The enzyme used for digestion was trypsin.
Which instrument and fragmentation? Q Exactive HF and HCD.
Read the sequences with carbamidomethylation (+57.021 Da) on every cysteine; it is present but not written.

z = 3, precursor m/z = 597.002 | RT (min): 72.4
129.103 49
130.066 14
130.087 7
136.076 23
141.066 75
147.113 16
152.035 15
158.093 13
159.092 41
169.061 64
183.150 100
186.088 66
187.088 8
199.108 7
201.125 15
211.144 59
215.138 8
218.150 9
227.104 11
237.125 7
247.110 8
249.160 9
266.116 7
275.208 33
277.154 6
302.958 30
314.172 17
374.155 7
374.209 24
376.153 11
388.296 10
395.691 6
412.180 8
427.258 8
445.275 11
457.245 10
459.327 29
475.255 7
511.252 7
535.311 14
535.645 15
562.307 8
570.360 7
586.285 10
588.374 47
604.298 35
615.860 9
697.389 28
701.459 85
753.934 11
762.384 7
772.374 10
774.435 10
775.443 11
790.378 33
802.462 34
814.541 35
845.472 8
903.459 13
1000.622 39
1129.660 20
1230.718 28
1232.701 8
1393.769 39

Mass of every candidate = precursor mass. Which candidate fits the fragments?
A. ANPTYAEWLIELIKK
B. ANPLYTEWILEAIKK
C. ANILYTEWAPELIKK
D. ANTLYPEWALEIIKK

B: ANPLYTEWILEAIKK. Matched b and y ions per candidate: 6 for A, 16 for B, 5 for C and 8 for D.

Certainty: 99%
Assigned peaks:
m/z 129.103: y1-H2O
m/z 130.087: y1-NH3
m/z 136.076: imm Y
m/z 147.113: y1
m/z 158.093: a2
m/z 159.092: imm W
m/z 169.061: b2-NH3
m/z 183.150: internal PL-CO
m/z 186.088: b2
m/z 211.144: internal PL
m/z 249.160: internal LY-CO
m/z 266.116: b3-NH3
m/z 275.208: y2
m/z 277.154: internal LY
m/z 314.172: internal LEA
m/z 374.209: internal PLY
m/z 388.296: y3
m/z 427.258: internal ILEA
m/z 459.327: y4
m/z 475.255: internal PLYT
m/z 535.311: y13^3+
m/z 535.645: y13^3+ isotope
m/z 570.360: y5-H2O
m/z 588.374: y5
m/z 604.298: internal PLYTE
m/z 615.860: y10^2+
m/z 697.389: y11^2+
m/z 701.459: y6
m/z 753.934: y12^2+
m/z 790.378: internal PLYTEW
m/z 802.462: y13^2+
m/z 814.541: y7
m/z 1000.622: y8
m/z 1129.660: y9
m/z 1230.718: y10
m/z 1393.769: y11